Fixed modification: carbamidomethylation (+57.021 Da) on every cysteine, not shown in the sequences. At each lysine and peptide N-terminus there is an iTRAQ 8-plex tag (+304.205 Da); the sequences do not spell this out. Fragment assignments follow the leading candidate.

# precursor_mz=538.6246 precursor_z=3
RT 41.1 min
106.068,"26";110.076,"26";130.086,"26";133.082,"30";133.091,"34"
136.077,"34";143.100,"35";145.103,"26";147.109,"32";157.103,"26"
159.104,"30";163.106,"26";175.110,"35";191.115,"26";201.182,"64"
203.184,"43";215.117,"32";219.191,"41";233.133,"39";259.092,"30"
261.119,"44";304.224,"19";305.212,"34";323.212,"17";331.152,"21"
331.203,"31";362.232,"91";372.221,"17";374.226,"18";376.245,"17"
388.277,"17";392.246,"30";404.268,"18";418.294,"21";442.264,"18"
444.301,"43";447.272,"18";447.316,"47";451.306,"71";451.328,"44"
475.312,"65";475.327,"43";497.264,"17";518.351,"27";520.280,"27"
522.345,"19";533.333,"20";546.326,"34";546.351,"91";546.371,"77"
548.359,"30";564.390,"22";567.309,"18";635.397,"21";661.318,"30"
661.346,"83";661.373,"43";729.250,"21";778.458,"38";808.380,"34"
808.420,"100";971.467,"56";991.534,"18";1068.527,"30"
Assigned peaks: 331.203: y3+; 444.301: y4+; 661.346: y6+; 808.420: y7+; 971.467: y8+; 1068.527: y9+; 362.232: b1+; 475.312: b2+; 546.351: b3+; 215.117: y2-NH3+; 447.316: a2+; 518.351: a3+; 136.077: Y immonium; 305.212: intact tag
Possible sequences: {"GLAPYFGCIVGR": 0.99}
Mods: only the fixed ones
Chemical formula: C67[13C]7H116N19[15N]O18S
Monoisotopic mass: 1612.8702 Da
Error: -11.3 ppm
Share of listed intensity explained: 34%
Bonds covered: 8 of 11

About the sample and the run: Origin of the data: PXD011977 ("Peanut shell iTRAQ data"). Biological source: Arachis hypogaea. Enzymatic digestion was performed using trypsin. The data come from TripleTOF 5600.